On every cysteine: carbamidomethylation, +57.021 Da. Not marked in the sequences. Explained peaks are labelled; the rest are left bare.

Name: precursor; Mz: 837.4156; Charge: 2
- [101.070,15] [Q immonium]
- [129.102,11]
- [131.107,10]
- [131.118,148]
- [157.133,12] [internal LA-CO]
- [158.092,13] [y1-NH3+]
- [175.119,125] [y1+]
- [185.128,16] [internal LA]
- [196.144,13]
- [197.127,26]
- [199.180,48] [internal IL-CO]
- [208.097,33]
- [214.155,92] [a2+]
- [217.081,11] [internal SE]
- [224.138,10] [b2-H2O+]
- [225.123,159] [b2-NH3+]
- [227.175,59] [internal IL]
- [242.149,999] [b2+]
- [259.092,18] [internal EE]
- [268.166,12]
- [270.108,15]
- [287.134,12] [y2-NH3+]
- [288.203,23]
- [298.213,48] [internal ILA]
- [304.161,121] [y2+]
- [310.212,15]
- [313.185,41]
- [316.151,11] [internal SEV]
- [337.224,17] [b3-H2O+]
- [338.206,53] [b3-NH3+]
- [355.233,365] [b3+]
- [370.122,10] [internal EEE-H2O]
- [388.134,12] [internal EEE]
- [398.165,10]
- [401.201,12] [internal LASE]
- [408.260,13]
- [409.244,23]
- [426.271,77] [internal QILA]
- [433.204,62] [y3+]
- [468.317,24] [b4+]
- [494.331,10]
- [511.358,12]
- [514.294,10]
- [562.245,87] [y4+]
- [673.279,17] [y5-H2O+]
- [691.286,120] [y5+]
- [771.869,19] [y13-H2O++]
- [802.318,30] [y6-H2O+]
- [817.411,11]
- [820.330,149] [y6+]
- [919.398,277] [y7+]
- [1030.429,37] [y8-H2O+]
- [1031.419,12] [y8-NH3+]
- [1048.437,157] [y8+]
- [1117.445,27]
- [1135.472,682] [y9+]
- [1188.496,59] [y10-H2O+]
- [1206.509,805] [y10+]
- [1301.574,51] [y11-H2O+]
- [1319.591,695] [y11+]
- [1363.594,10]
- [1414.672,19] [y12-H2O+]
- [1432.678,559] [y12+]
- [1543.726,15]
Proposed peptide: IQILASEVEEEEER, firm, 99%
Monoisotopic mass: 1672.8156 Da; Bond coverage: 12 of 13; Precursor neutral mass: 1672.817 Da

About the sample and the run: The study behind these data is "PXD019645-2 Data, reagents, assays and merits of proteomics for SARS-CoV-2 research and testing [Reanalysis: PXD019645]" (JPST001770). Enzyme: trypsin. Instrument of acquisition: Orbitrap Fusion Lumos.